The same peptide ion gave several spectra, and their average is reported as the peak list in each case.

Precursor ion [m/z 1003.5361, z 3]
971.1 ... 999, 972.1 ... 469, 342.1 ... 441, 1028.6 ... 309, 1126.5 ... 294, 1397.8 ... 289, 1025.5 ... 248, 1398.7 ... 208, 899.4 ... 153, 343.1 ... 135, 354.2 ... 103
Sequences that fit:
1. VEILEN[Deamidated]AGQLPLAYVTAVTHGLTEIAER: 0.35
2. VEILENAGQ[Deamidated]LPLAYVTAVTHGLTEIAER: 0.25
The site of the modification is ambiguous.
Fragment matches for the first candidate:
ion	m/z
y18++	971.1
b3	342.1
y10	1126.5
y13	1397.8
y9	1025.5
y13 isotope	1398.7

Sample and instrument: Species of origin: Zea mays. The fragmentation method was HCD. Fragment masses are of low resolution, good to about 0.5 m/z.